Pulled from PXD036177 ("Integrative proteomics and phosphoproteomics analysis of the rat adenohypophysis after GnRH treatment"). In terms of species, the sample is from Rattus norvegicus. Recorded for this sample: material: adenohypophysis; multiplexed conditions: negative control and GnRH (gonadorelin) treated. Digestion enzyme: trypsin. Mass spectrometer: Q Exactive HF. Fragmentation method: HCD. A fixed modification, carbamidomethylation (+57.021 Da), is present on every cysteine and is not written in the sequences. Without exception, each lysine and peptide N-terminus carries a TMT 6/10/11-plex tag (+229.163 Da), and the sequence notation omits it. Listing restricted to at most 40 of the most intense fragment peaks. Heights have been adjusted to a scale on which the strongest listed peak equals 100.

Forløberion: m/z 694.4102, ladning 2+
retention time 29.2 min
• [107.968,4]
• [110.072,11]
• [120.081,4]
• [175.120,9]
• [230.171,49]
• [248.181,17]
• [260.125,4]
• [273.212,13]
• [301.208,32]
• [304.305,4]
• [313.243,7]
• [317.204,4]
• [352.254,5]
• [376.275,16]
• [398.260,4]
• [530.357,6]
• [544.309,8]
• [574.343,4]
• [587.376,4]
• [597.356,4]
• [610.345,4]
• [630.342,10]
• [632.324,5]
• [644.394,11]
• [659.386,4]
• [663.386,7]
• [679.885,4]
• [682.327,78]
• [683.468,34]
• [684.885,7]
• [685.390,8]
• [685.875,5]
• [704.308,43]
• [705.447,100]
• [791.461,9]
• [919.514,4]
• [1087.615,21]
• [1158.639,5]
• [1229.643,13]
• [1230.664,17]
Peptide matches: {"APAGAFGGPGK": "99%"}
Elemental formula: C58[13C]8H104N14[15N]2O16
Calculated mass: 1386.8025 Da
Share of listed intensity explained: 31%
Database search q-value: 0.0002
Residues the ladder does not order: G4-A5, P9-G10
Assigned peaks: 376.275 = y(1) | 530.357 = y(3) | 587.376 = y(4) | 644.394 = y(5) | 791.461 = y(6) | 919.514 = y(8) | 1087.615 = y(10) | 544.309 = y(10)^2+ | 301.208 = b(1) | 398.260 = b(2) | 597.356 = b(5) | 273.212 = a(1) | 120.081 = Imm-F | 230.171 = tag ion